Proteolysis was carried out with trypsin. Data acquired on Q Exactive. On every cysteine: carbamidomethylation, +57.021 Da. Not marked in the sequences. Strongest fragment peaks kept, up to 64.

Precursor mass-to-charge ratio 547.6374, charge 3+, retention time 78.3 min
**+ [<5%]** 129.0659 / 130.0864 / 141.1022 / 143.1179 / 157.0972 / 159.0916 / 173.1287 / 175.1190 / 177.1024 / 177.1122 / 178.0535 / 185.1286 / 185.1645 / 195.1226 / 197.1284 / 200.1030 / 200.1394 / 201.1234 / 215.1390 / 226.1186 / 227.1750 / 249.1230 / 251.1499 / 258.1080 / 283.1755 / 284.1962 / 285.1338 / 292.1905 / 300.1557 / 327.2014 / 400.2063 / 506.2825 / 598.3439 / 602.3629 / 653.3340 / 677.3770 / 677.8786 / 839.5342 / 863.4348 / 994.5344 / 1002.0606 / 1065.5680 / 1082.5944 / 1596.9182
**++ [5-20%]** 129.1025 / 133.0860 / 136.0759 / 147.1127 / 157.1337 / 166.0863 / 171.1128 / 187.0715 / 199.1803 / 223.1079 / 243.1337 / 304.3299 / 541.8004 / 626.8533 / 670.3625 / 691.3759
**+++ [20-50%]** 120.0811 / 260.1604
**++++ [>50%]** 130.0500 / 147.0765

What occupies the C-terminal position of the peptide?
It is glutamine (Q).

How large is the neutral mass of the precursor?
By the relation M = (m/z − 1.00728) × 3, M is 1639.890 Da.

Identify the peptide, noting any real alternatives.
RRLEDEIVALGELQ
Confidence in the match: high, 99%

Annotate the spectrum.
129.0659 = y1-H2O; 130.0500 = y1-NH3; 143.1179 = int(VA-CO); 147.0765 = y1; 157.1337 = int(AL-CO); 171.1128 = int(VA); 185.1286 = int(AL); 187.0715 = int(GE); 243.1337 = y2-NH3; 260.1604 = y2; 284.1962 = int(IVA); 300.1557 = int(LGE); 400.2063 = b6++; 506.2825 = b8++; 541.8004 = b9++; 598.3439 = b10++; 626.8533 = b11++; 653.3340 = b5-NH3; 670.3625 = b5; 691.3759 = b12++; 994.5344 = b8-NH3; 1065.5680 = b9-NH3; 1082.5944 = b9

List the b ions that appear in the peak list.
b5, b6, b8, b9, b10, b11 and b12.